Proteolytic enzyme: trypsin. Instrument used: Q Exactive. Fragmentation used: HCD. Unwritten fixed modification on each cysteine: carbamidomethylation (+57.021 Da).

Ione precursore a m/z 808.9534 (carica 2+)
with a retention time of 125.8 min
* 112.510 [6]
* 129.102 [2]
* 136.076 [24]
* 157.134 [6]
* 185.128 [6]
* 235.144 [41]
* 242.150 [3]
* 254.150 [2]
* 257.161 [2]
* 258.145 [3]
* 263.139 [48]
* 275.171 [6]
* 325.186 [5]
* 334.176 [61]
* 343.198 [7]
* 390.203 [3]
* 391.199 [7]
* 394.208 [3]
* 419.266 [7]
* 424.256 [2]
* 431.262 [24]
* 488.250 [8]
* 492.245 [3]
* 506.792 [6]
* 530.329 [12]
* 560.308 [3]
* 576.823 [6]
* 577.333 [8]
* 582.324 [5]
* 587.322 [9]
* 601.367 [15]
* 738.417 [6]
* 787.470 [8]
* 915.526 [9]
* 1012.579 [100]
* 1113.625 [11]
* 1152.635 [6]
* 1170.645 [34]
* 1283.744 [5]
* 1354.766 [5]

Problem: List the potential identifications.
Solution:
1) YVALGTPGASVAVGVQK	near certain

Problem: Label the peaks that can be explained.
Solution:
275.171: y(2)
431.262: y(4)
530.329: y(5)
601.367: y(6)
787.470: y(8)
915.526: y(10)
1012.579: y(11)
506.792: y(11)²⁺
1113.625: y(12)
1170.645: y(13)
1354.766: y(15)
263.139: b(2)
334.176: b(3)
129.102: y(1)-H2O
257.161: y(2)-H2O
258.145: y(2)-NH3
1152.635: y(13)-H2O
576.823: y(13)-H2O²⁺
587.322: b(6)-H2O
235.144: a(2)
157.134: internal AL-CO
185.128: internal AL
242.150: internal ALG
343.198: internal ALGT
136.076: immonium Y

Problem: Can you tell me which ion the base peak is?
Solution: The identity of the m/z 1012.579 peak is y(11): the last 11 residues (PGASVAVGVQK), charge 1+.

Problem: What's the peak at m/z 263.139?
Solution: m/z 263.139, ion b(2), the first 2 residues (YV), charge 1+.